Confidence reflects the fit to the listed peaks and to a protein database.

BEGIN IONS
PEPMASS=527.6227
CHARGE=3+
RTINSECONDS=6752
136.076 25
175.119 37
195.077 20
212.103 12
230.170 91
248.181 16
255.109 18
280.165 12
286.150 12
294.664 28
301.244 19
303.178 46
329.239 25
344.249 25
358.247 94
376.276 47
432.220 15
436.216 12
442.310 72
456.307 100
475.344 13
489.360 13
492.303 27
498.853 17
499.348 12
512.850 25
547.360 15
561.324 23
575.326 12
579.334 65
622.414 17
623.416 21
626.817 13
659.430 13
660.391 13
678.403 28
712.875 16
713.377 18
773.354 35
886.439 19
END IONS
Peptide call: (+229.16)-VYSVLSDREQR, almost certain, 99%
Mods: a TMT 6/10/11-plex tag on the N-terminus
Elemental formula: C65[13C]4H114N19[15N]O22
Monoisotopic mass: 1579.8521 Da
Precursor error: -3.7 ppm
Cleavages seen: 8 of 10
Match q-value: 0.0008
From protein: DnaJ homolog subfamily C member 9 (DNAJC9, Q8WXX5)
Location: 65-75
Measured neutral mass: 1579.846 Da
Stretches of unproven order: L5-D7
Assignments: 230.170 [intact tag], 579.334 [b3], 303.178 [y2], 175.119 [y1], 773.354 [y6-NH3], 678.403 [b4], 294.664 [y4++], 492.303 [b2], 329.239 [b1], 136.076 [Imm-Y], 561.324 [b3-H2O], 301.244 [a1], 886.439 [y7-NH3], 432.220 [y3], 660.391 [b4-H2O], 626.817 [y10++], 286.150 [y2-NH3], 575.326 [b8++]

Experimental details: The sample was obtained from Homo sapiens. Recorded for this sample: material: lung tissue; clinical group: never-smoker lung adenocarcinoma without EGFR or ALK alteration; extract: tryptic peptides, high-pH reversed-phase fraction, global proteome; fraction: 23. enzyme=trypsin. How were the spectra acquired? On Q Exactive, using HCD.